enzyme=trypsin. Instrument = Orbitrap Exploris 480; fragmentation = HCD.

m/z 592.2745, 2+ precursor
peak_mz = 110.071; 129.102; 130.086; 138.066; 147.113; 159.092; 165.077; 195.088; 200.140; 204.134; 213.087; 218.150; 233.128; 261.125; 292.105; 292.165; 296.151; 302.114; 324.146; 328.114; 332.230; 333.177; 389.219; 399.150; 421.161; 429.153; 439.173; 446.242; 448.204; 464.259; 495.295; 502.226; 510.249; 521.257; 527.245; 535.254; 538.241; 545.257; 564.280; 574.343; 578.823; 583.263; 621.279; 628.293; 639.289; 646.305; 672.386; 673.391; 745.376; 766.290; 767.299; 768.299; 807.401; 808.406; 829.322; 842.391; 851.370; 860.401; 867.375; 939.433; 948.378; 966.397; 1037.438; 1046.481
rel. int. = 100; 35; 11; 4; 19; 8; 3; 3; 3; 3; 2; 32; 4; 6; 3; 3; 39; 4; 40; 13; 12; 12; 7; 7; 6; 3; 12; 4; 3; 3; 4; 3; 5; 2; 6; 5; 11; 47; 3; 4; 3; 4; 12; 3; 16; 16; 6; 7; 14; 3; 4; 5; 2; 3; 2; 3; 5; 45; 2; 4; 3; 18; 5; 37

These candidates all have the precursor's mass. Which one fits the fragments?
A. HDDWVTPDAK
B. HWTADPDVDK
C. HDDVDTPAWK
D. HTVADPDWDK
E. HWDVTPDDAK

HWDVTPDDAK, labeled E. Compare the matched b and y ions: 7 for A, 5 for B, 3 for C, 3 for D and 16 for E.

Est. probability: 99%
Marked peaks: 110.071 (H immonium), 545.257 (y5), 860.401 (y8), 324.146 (b2), 296.151 (a2), 1046.481 (y9), 129.102 (y1-H2O), 218.150 (y2), 147.113 (y1), 966.397 (b8), 646.305 (y6), 639.289 (b5), 745.376 (y7), 328.114 (int. PDD), 621.279 (b5-H2O), 333.177 (y3), 439.173 (b3), 538.241 (b4), 130.086 (y1-NH3), 159.092 (W immonium), 399.150 (int. PDDA), 421.161 (b3-H2O), 527.245 (y5-H2O), 1037.438 (b9), 851.370 (b7), 510.249 (a4), 583.263 (precursor-H2O^2+), 302.114 (int. WD), 200.140 (y2-H2O), 502.226 (int. WDVT), 842.391 (y8-H2O), 948.378 (b8-H2O), 448.204 (y4), 628.293 (y6-H2O), 213.087 (int. PD)